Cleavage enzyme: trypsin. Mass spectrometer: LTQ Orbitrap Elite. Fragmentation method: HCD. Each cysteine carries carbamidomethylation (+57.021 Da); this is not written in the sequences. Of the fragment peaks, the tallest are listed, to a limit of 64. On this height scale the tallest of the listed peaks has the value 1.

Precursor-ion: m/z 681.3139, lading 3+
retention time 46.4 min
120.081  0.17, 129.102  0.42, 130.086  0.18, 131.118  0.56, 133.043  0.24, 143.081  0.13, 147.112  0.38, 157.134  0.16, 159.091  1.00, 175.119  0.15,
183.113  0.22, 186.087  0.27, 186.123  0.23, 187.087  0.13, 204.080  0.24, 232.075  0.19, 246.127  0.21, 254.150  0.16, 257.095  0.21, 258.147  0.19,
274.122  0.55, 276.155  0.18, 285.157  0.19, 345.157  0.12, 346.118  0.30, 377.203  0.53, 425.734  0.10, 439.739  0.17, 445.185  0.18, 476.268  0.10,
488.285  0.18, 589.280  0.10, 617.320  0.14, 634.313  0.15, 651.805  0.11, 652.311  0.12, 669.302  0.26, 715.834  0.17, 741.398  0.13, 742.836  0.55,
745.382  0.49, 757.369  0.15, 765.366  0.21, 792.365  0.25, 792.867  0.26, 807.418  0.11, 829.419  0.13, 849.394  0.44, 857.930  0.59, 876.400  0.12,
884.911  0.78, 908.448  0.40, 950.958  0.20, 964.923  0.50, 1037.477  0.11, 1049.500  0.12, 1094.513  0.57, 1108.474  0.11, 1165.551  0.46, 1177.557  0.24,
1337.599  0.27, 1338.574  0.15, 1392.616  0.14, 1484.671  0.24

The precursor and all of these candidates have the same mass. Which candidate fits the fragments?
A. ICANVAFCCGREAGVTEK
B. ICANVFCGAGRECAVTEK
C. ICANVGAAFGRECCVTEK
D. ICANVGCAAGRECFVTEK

B

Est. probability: 0.99
Labelled peaks: 884.911: y16²⁺ | 274.122: b2 | 742.836: y13²⁺ | 377.203: y3 | 964.923: y17²⁺ | 849.394: y15²⁺ | 129.102: y1-H2O | 147.112: y1 | 346.118: int CAN | 186.087: int GAG | 1337.599: y12 | 669.302: y12²⁺ | 792.867: y14²⁺ isotope | 792.365: y14²⁺ | 1177.557: y11 | 133.043: imm C(cam) | 1484.671: y13 | 246.127: a2 | 285.157: int ANV | 258.147: y2-H2O | 445.185: int CANV | 130.086: y1-NH3 | 276.155: y2 | 120.081: imm F | 345.157: b3 | 876.400: y16-NH3²⁺ | 1049.500: y9 | 589.280: y11²⁺ | 476.268: y4